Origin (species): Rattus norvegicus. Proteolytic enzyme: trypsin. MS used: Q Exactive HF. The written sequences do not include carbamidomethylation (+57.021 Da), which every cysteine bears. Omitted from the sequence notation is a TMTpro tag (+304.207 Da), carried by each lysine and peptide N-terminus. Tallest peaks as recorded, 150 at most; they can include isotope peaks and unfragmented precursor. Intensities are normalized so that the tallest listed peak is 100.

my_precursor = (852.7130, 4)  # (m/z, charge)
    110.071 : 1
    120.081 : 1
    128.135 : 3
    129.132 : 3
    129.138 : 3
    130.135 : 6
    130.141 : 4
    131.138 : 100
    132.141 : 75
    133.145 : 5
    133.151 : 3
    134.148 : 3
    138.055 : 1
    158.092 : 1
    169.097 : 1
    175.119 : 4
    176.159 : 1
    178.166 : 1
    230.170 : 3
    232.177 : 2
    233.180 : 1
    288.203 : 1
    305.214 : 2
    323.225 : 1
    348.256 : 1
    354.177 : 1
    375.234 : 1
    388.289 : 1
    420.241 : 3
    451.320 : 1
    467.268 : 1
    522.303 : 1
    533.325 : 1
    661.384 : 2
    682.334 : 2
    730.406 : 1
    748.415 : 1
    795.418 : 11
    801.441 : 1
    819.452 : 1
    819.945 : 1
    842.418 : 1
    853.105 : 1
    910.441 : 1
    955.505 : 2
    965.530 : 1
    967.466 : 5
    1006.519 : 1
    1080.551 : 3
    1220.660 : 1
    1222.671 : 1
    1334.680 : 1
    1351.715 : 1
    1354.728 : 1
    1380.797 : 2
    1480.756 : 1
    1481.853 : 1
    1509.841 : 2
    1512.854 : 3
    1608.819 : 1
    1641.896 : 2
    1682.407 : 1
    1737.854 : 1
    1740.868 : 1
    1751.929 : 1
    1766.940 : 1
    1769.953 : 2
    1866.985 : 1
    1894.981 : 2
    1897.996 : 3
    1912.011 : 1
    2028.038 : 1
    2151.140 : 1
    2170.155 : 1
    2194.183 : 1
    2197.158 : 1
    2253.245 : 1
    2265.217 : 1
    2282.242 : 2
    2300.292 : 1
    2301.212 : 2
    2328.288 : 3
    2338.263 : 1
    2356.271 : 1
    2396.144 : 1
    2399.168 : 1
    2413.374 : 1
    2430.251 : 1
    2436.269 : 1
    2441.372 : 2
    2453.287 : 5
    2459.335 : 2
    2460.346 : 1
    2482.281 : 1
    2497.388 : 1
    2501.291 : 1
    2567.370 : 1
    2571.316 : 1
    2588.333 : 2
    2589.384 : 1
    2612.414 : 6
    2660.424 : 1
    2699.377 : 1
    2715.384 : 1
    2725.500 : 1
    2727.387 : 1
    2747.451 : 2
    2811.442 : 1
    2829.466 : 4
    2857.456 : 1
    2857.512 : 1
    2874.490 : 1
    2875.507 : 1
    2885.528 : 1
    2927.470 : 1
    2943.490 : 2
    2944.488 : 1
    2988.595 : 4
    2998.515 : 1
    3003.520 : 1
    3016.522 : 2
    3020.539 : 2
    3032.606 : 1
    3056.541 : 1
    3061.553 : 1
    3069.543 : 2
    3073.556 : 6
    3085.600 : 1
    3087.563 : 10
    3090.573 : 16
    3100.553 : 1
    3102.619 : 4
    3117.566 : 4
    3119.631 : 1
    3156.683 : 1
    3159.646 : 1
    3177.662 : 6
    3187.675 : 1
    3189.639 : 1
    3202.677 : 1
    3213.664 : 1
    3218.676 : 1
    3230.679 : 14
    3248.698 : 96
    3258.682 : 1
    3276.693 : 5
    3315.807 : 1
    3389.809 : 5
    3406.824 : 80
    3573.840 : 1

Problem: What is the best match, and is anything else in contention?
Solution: DLQSAEKEEQEKLGDICFSLR
Match probability: 99%
Alternatives: -

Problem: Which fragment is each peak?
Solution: reporter at 131.138 | reporter at 132.141 | y(6) at 795.418 | reporter at 130.135 | y(8) at 967.466 | reporter at 133.145 | y(20) at 2988.595 | reporter at 130.141 | b(19)-H2O at 3102.619 | y(1) at 175.119 | b(1) at 420.241 | reporter at 129.132 | reporter at 128.135 | y(9) at 1080.551 | reporter at 134.148 | b(12) at 2328.288 | reporter at 129.138 | reporter at 133.151 | y(10) at 1512.854 | b(3) at 661.384 | y(18) at 2747.451 | y(11) at 1641.896 | y(12) at 1769.953 | b(13) at 2441.372 | y(5) at 682.334 | whole tag at 305.214 | b(8) at 1509.841 | b(7) at 1380.797 | y(14) at 2028.038 | b(2) at 533.325 | y(19)-H2O at 2857.512 | b(4) at 748.415 | y(7) at 910.441 | y(17) at 2660.424 | b(10) at 1766.940 | Imm-F at 120.081 | b(5) at 819.452 | y(3) at 375.234 | y(4) at 522.303 | y(16) at 2589.384 | y(12)-H2O at 1751.929 | y(2) at 288.203 | b(4)-H2O at 730.406 | y(1)-NH3 at 158.092 | a(12) at 2300.292 | b(5)-H2O at 801.441 | a(8) at 1481.853 | a(13) at 2413.374

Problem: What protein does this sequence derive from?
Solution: Synaptotagmin-1 (Syt1, P21707), residues 261 to 281.

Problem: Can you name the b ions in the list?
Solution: b1, b2, b3, b4, b5, b7, b8, b10, b12 and b13.

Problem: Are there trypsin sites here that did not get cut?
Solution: Count: 2. Location: after K7 and K12.

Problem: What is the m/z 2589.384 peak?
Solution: You are looking at y(16) at m/z 2589.384, which corresponds to the last 16 residues (EKEEQEKLGDICFSLR), charge 1+.